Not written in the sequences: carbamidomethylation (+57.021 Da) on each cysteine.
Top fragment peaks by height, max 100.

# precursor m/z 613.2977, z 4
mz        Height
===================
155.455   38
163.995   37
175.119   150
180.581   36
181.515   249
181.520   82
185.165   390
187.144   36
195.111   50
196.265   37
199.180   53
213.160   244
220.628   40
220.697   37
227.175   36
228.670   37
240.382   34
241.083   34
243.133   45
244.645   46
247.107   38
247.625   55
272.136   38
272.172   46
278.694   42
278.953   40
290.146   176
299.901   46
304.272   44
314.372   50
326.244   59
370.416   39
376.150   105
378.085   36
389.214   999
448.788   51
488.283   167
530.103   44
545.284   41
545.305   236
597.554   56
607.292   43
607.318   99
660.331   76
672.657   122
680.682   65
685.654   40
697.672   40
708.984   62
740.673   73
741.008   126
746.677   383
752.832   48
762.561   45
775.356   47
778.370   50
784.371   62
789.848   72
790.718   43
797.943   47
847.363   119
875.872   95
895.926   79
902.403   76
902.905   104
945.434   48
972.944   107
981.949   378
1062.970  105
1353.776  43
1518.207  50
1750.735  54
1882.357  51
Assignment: VILYDVKDREEAEDDDGVVDR, 0.99
Mods: none; Calculated monoisotopic mass: 2449.1609 Da; Precursor mass error: +0.3 ppm; Bond coverage: 11 of 20; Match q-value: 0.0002; Source protein: Cyclic nucleotide-binding domain-containing protein (CHLRE_08g367950v5, A0A2K3DH11); Position in protein: 120-140; Protein's organism: Chlamydomonas reinhardtii; Precursor neutral mass: 2449.162 Da
Marked peaks:
y(1)	175.119
a(2)	185.165
y(3)^2+	195.111
int IL-CO	199.180
b(2)	213.160
int IL	227.175
y(4)^2+	244.645
y(2)-H2O	272.136
y(2)	290.146
b(3)	326.244
y(3)	389.214
y(4)	488.283
y(5)	545.305
y(6)	660.331
y(18)^3+	708.984
y(19)^3+	746.677
y(13)^2+	752.832
y(7)	775.356
y(20)^3+	784.371
b(15)^2+	895.926
b(17)-H2O^2+	972.944
b(17)^2+	981.949
y(18)^2+	1062.970

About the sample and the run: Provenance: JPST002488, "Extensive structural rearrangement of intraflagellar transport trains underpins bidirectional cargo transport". The biological material was derived from Chlamydomonas reinhardtii. Recorded for this sample: strain: CC-4422 (dhc1b-3, mt+); genotype: dhc1b-3 temperature-sensitive dynein-2 heavy chain mutant; material: cilia; treatment: 34 °C for 10 hours, in situ DSSO cross-linking; medium: Tris-acetate-phosphate (TAP); extract: DSSO cross-linked peptides, size exclusion chromatography fraction; fraction: SEC C4. Protease for the digest: trypsin. The mass spectrometer used for acquisition was Orbitrap Eclipse.